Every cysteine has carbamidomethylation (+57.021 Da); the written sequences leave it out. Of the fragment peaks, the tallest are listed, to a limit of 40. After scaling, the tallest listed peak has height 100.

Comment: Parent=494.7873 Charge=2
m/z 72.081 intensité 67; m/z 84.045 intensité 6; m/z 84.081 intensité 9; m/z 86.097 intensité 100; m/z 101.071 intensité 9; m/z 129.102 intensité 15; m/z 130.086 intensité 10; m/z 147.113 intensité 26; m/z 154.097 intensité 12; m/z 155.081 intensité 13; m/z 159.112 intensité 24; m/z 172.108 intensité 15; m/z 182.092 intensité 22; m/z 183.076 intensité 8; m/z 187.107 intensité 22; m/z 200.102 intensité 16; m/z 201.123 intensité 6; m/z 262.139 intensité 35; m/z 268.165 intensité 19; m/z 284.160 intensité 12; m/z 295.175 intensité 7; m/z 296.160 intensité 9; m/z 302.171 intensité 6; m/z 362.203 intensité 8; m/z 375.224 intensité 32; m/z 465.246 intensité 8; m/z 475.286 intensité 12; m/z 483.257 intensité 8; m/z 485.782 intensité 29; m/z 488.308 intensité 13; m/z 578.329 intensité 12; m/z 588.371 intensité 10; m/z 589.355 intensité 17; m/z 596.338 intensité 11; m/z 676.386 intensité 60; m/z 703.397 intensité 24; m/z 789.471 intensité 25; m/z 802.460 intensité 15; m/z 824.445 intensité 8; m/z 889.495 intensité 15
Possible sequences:
- QAISTILDK (confidence 0.99)
Modifications: none
Matched intensity: 66%
Bonds covered: 7 of 8
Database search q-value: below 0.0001
Protein match: BRO domain-containing protein 1 (SMACR_01835, A0A8S9A5V3)
Precursor neutral mass: 987.560 Da
Assignments:
m/z 84.045: Q-NH3 immonium
m/z 84.081: K-NH3 immonium
m/z 86.097: L/I immonium
m/z 101.071: a1
m/z 129.102: y1-H2O
m/z 130.086: y1-NH3
m/z 147.113: y1
m/z 172.108: a2
m/z 182.092: b2-H2O
m/z 183.076: b2-NH3
m/z 200.102: b2
m/z 201.123: int(IS)
m/z 262.139: y2
m/z 284.160: int(IST-H2O)
m/z 295.175: b3-H2O
m/z 296.160: b3-NH3
m/z 302.171: int(IST)
m/z 375.224: y3
m/z 483.257: b5-H2O
m/z 485.782: parent-H2O++
m/z 488.308: y4
m/z 589.355: y5
m/z 596.338: b6-H2O
m/z 676.386: y6
m/z 789.471: y7
m/z 824.445: b8-H2O

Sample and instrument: Sample species: Sordaria macrospora. Experimental condition: strain: R19027 (wild type); genotype: wild type; genome: PRJNA391581; material: mycelium; time: 7 days; medium: BMM liquid medium; method: trypsin digestion, pH 8. Proteins were digested with trypsin.